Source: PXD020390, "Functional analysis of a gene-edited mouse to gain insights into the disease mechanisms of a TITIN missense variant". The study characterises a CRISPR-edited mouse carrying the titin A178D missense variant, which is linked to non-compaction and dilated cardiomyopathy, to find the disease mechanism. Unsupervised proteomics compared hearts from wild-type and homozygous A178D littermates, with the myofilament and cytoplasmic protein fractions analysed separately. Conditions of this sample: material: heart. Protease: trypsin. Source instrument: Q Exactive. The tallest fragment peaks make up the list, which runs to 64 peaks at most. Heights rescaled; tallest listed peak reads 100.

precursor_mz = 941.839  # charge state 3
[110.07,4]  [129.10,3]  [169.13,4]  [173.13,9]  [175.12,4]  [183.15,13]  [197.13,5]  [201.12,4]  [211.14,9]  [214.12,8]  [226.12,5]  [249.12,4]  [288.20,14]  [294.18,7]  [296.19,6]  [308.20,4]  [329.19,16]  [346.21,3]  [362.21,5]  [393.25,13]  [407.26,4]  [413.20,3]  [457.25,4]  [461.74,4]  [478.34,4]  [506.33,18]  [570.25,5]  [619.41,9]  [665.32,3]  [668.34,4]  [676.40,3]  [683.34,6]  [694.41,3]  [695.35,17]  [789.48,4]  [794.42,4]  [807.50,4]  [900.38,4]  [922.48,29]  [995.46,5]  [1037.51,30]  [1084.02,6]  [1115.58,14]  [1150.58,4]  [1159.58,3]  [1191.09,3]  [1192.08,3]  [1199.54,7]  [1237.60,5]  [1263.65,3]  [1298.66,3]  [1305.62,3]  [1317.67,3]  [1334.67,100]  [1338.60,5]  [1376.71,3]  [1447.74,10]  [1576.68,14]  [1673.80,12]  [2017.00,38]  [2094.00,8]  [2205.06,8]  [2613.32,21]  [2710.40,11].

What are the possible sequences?
LPPVVLSTPQGTGELPSIDGAVHTQPGR
How sure: near certain

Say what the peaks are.
imm(H) = 110.07, internal PV-CO = 169.13, internal LS-CO = 173.13, y1+ = 175.12, a2+ = 183.15, internal PV = 197.13, internal LS = 201.12, b2+ = 211.14, internal PQ = 226.12, internal PPV = 294.18, internal PVV = 296.19, b3+ = 308.20, y3+ = 329.19, internal PPVV = 393.25, b4+ = 407.26, internal PSID = 413.20, y4+ = 457.25, y9++ = 461.74, a5+ = 478.34, b5+ = 506.33, internal PQGTGE = 570.25, b6+ = 619.41, y6+ = 695.35, b8-H2O+ = 789.48, y7+ = 794.42, b8+ = 807.50, y9+ = 922.48, y10+ = 1037.51, y11+ = 1150.58, y23++ = 1159.58, y12+ = 1237.60, y26-NH3++ = 1298.66, y13+ = 1334.67, y14+ = 1447.74, y20+ = 2017.00, y22+ = 2205.06, y26+ = 2613.32, y27+ = 2710.40

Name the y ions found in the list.
y1, y3, y4, y6, y7, y9, y10, y11, y12, y13, y14, y20, y22, y23, y26 and y27.

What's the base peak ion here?
The peak at m/z 1334.67 is assigned to y13+, which represents the last 13 residues (PSIDGAVHTQPGR), charge 1+.

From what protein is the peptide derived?
Titin (Ttn, A2ASS6), residues 3801 to 3828.

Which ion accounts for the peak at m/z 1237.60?
At m/z 1237.60: y12+, corresponding to the last 12 residues (SIDGAVHTQPGR), charge 1+.